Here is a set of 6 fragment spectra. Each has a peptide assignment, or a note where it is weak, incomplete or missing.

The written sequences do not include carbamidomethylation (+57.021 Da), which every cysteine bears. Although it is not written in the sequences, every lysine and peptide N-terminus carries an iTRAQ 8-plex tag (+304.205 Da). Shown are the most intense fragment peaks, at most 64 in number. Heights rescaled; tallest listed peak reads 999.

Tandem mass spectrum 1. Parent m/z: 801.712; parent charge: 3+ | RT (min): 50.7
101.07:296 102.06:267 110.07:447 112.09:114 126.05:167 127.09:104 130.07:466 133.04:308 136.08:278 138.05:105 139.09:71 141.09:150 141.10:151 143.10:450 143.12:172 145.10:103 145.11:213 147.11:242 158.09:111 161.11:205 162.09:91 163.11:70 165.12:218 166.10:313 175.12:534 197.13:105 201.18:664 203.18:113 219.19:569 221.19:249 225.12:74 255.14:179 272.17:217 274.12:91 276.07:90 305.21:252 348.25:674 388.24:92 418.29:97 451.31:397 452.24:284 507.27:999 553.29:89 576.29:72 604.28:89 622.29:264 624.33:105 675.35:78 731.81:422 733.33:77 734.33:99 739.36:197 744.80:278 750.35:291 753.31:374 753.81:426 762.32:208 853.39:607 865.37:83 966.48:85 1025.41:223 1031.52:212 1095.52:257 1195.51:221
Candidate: M(ox)TADNIEIGICDQN(deam)GFQR (confidence 0.99)
Peak assignments: imm(Q) (101.07); imm(E) (102.06); imm(R-NH3) (112.09); imm(C(cam)) (133.04); y1-NH3 (158.09); y1 (175.12); tag ion (305.21); b1 (452.24); y4 (507.27); b2 (553.29); y5 (622.29); b3 (624.33); b4-CH4SO (675.35); y6-NH3 (733.33); b4 (739.36); y6 (750.35); b5 (853.39); y7 (865.37); b6 (966.48); y8 (1025.41); b7-CH4SO (1031.52); b7 (1095.52); y10 (1195.51)

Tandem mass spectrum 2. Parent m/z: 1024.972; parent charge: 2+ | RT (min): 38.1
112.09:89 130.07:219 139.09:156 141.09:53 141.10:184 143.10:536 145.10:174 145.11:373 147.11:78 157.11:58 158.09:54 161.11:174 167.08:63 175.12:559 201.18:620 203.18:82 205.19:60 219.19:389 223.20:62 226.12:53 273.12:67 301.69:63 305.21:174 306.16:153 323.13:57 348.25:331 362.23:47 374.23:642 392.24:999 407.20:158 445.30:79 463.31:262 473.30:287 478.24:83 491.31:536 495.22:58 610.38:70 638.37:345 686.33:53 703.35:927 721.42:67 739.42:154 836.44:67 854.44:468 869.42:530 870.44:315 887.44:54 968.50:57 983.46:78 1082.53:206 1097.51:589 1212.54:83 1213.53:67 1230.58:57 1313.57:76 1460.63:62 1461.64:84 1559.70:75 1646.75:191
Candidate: SVFTNNNPS(ph)PQATMR at M+1 (confidence 0.90); or SVFT(ph)N(deam)NNPSPQATMR (confidence 0.05)
Peak assignments under the best match: imm(R-NH3) (112.09); y1-H2O (157.11); y1-NH3 (158.09); y1 (175.12); PQ internal (226.12); tag ion (305.21); y2 (306.16); b1 (392.24); y3 (407.20); a2 (463.31); b2-H2O (473.30); y4 (478.24); b2 (491.31); a3 (610.38); b3 (638.37); y6-NH3 (686.33); y6 (703.35); b4-H2O (721.42); b4 (739.42); b5-NH3 (836.44); y8-H3PO4 (869.42); y9-H3PO4 (983.46); y10-H3PO4 (1097.51)

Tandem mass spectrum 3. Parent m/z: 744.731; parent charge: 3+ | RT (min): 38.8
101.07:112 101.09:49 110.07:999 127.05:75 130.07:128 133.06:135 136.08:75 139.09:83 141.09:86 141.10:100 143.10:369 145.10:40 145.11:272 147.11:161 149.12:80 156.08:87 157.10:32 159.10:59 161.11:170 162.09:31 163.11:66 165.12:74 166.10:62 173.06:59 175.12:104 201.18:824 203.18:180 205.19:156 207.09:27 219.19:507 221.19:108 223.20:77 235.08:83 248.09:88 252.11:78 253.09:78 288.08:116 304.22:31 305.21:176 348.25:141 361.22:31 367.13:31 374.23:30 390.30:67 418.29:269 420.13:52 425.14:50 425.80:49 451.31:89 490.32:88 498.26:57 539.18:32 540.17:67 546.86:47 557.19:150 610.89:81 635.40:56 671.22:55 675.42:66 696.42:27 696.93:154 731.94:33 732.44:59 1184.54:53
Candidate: LKELQQNVNHN(deam)GDN (confidence 0.80)
Peak assignments: imm(Q) (101.07); imm(H) (110.07); y1 (133.06); y2 (248.09); y3-NH3 (288.08); tag ion (305.21); NHN(deam) internal (367.13); a1 (390.30); b1 (418.29); y4 (420.13); HN(deam)GD internal (425.14); b2 2+ (425.80); b3 2+ (490.32); y5-H2O (539.18); y5-NH3 (540.17); b4 2+ (546.86); y5 (557.19); b5 2+ (610.89); y6 (671.22); KEL internal (675.42); b7 2+ (731.94)

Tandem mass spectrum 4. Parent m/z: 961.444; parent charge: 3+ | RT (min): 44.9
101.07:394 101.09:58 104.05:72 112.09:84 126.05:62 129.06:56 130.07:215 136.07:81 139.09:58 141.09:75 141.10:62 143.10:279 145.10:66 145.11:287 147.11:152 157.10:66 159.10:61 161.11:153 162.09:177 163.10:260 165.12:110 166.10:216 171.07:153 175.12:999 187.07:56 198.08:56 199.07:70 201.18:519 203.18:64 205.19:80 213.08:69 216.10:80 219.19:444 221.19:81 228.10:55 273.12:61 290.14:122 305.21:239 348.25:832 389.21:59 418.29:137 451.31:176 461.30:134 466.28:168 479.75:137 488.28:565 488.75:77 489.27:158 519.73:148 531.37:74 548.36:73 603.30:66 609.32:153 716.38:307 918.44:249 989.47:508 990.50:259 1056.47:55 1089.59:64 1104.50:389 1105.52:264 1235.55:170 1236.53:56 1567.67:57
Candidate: RS(ph)SNASSIQSGSTMN(deam)ASDLDVVDR (confidence 0.90)
Peak assignments: imm(Q) (101.07); imm(M) (104.05); imm(R-NH3) (112.09); y1 (175.12); y2-NH3 (273.12); y2 (290.14); tag ion (305.21); y3 (389.21); b1 (461.30); y4 (488.28); b7-H3PO4 2+ (488.75); y5 (603.30); b9-H3PO4 2+ (609.32); y6 (716.38); y8 (918.44); y9 (989.47); b7-H2O (1056.47); b8-H3PO4 (1089.59); y10 (1104.50); y11 (1235.55); y15 (1567.67)

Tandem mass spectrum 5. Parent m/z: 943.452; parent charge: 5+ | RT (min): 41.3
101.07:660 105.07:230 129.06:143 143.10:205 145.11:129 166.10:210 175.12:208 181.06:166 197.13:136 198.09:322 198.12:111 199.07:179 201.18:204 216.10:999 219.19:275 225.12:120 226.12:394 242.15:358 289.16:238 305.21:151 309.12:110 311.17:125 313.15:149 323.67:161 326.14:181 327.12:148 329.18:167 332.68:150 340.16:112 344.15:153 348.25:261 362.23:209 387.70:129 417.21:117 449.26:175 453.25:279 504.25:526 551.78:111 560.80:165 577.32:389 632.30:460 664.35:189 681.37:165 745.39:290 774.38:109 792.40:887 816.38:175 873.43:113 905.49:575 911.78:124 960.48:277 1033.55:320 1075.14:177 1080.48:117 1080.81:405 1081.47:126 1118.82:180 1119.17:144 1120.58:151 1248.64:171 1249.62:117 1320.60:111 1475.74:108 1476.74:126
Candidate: GGMNQHQQSS(ph)THHQHQKHNQHGHDGGNYFMQK (confidence 0.10); or GGMNQHQQS(ph)STHHQHQKHNQHGHDGGNYFMQK (confidence 0.10); or GGMNQHQQSST(ph)HHQHQKHNQHGHDGGNYFMQK (confidence 0.10)
The site of the modification is ambiguous.
Peak assignments under the best match: imm(Q) (101.07); b1 (362.23); b4 (664.35); b5-H2O (774.38); b5 (792.40); y8 (1248.64); b17 2+ (1320.60)

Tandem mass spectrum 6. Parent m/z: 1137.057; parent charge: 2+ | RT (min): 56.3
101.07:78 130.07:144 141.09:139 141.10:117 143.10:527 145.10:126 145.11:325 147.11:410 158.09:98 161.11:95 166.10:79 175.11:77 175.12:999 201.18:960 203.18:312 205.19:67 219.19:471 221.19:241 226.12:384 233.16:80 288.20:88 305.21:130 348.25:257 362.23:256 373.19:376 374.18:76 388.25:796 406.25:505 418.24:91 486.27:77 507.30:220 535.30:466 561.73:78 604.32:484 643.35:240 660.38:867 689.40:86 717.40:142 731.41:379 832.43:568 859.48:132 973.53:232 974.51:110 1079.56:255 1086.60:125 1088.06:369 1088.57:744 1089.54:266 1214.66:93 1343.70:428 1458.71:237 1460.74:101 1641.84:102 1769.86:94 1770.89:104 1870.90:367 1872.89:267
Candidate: TES(ph)IDEQLNQAPQFIR (confidence 0.98)
Peak assignments: imm(Q) (101.07); y1-NH3 (158.09); y1 (175.12); PQ internal (226.12); y2 (288.20); tag ion (305.21); PQF internal (373.19); b1 (406.25); y3-NH3 (418.24); PQFI internal (486.27); a2 (507.30); b2 (535.30); b3-H3PO4 (604.32); y5-NH3 (643.35); y5 (660.38); b4-H3PO4 (717.40); y6 (731.41); b5-H3PO4 (832.43); y7 (859.48); y8 (973.53); y9 (1086.60); precursor-H3PO4 2+ (1088.06); precursor-H3PO4 2+ isotope (1088.57); b7-H3PO4 (1089.54); y10 (1214.66); y11 (1343.70); y12 (1458.71); y15-H3PO4 (1769.86)

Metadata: The sample material stems from Drosophila melanogaster. Recorded for this sample: material: male reproductive system (testis, accessory gland, ejaculatory duct, ejaculatory bulb); extract: TiO2 phosphopeptide enrichment; mixed conditions: Wolbachia wMel-infected and uninfected males, 3 replicates each. Proteolysis was carried out with trypsin. Instrument = Q Exactive HF; fragmentation = HCD.